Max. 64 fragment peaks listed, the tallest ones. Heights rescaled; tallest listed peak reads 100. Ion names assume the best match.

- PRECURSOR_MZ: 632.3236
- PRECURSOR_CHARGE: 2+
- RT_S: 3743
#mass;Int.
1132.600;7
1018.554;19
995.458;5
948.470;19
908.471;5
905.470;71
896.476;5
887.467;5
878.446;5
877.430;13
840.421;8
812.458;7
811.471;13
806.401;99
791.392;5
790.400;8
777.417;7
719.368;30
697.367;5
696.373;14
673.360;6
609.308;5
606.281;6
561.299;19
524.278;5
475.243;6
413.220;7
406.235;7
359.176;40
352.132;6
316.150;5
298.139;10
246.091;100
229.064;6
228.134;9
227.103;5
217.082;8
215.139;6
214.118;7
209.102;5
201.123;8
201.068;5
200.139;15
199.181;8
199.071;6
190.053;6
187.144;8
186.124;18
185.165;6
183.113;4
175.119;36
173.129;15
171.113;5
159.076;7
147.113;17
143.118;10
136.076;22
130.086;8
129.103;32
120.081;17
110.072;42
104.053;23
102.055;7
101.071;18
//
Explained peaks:
  175.119 y1
  561.299 y5
  719.368 y7
  806.401 y8
  905.470 y9
  1018.554 y10
  1132.600 y11
  246.091 b2
  359.176 b3
  887.467 y9-H2O
  229.064 b2-NH3
  159.076 int. SA
  173.129 int. SL-CO
  183.113 int. SL-H2O
  200.139 int. NI-CO
  201.123 int. SL
  228.134 int. NI
  102.055 Imm-E
  104.053 Imm-M
ID: MNIVSSAGSLER, probability 0.99
Modifications: none; Molecular formula: C51H90N16O19S; Matched intensity: 54%; Bonds covered: 7 of 11; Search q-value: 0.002; Protein match: Dedicator of cytokinesis protein 7 (DOCK7, Q96N67); Protein's organism: Homo sapiens; Observed mass: 1262.633 Da; Order not fixed by the main ion series: S6-A7, G8-E11

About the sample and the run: Species of origin: Homo sapiens. The study examines how H3.3K27M oncohistones drive CREB5/ID1 expression to sustain stem-like states in diffuse intrinsic pontine glioma (DIPG) cells, and how CREB5 works with the chromatin remodeler BRG1. This dataset is an anti-Flag immunoprecipitation mass spectrometry experiment in DIPG cells, comparing a Flag-tagged bait with an empty vector control. Sample conditions: material: cells; extract: anti-Flag immunoprecipitation. Enzymatic digestion was performed using trypsin. Instrument: Q Exactive HF, HCD.